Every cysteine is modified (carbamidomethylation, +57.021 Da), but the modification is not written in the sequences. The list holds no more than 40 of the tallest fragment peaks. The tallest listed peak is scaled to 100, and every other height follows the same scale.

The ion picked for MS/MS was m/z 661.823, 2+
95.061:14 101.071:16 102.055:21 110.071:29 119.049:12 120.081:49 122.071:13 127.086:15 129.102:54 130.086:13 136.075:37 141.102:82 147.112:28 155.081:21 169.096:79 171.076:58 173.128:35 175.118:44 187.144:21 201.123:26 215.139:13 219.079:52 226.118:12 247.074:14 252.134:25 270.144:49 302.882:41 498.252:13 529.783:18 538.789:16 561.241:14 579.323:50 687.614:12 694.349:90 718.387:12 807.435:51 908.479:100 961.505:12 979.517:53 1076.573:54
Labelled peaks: y1 = 175.12; y5 = 579.32; y6 = 694.35; y7 = 807.44; y8 = 908.48; y9 = 979.52; y10 = 1076.57; y10^2 = 538.79; b2 = 247.07; y9-H2O = 961.51; y10-H2O^2 = 529.78; a2 = 219.08; internal-PA-CO = 141.10; internal-PA = 169.10; internal-TI-CO = 187.14; internal-TI = 215.14; internal-PAT-H2O = 252.13; internal-PAT = 270.14; internal-PATID = 498.25; Imm-F = 120.08
Suggested sequence: DMPATIDSVFAR 0.99
PTMs: none
Chemical formula: C57H91N15O19S
Monoisotopic mass: 1321.6336 Da
Share of listed intensity explained: 65%
Bonds covered: 7 of 11
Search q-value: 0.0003
Protein: Nebulette (Nebl, Q0II04)
Protein positions: 104-115
Residues whose order the peaks leave open: D1-M2, S8-A11

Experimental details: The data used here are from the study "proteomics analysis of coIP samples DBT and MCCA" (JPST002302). Species: Mus musculus. The sample: treatment: anti-DBT antibody pull-down. Proteins were proteolysed with trypsin. Data were collected with HCD fragmentation on Q Exactive.